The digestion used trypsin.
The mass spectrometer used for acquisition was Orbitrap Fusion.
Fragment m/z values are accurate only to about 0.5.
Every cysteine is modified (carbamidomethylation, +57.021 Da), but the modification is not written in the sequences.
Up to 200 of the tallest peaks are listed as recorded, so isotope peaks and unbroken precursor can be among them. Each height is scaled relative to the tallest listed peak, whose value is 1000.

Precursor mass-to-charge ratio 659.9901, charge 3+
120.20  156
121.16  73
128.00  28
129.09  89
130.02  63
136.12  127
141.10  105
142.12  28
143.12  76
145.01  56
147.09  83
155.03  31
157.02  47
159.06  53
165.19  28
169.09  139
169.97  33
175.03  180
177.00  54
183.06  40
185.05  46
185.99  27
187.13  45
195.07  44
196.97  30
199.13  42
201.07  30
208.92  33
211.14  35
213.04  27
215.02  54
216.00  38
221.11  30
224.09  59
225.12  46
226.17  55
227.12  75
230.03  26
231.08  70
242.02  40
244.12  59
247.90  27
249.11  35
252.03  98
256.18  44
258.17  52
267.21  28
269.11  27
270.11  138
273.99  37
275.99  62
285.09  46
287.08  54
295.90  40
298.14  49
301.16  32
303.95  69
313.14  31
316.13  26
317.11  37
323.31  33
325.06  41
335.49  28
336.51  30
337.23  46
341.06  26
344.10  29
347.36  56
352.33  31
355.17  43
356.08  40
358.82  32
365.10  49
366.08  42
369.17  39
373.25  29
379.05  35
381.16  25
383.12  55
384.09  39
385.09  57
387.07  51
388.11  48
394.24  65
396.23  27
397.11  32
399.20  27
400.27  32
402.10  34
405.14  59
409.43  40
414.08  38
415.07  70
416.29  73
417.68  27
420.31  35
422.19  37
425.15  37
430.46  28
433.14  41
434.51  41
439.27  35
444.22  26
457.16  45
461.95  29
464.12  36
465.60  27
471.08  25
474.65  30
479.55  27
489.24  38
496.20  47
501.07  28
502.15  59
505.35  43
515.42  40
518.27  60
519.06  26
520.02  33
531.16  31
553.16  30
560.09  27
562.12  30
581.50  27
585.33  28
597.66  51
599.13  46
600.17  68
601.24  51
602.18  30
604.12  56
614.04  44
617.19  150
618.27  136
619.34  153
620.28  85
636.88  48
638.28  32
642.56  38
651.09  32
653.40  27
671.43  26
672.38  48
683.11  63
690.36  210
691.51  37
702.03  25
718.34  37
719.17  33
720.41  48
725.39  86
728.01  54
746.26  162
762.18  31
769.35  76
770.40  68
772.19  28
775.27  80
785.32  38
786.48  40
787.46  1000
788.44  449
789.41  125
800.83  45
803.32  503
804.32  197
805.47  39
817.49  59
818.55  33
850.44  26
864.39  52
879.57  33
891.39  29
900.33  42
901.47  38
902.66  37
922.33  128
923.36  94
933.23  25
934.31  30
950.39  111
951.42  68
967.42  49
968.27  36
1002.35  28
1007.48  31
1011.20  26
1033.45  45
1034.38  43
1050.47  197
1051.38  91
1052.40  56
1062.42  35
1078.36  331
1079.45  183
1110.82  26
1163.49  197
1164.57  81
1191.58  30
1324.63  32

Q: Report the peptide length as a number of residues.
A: 17 residues long.

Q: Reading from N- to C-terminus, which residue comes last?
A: Arginine (R)

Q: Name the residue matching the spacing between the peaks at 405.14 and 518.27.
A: A difference of 113.13 is observed; it matches leucine or isoleucine (L/I), residue mass 113.08.

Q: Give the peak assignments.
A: F immonium 120.20, a1 129.09, y1 175.03, b4 2+ 252.03, y3 405.14, y4 518.27, b5 617.19, y5 619.34, y6 690.36, y6 M+1 691.51, b6 746.26, y7 787.46, y7 M+1 788.44, b7 803.32, b7 M+1 804.32, b8 950.39, b8 M+1 951.42, a9 1050.47, b9 1078.36, b9 M+1 1079.45, b10 1191.58

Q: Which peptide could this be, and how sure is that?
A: REESDEGFQIPATITER
Match confidence: 99%

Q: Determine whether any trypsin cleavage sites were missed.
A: Cleavage did not occur after R1; the total is 1.

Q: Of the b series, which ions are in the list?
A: b4, b5, b6, b7, b8, b9 and b10.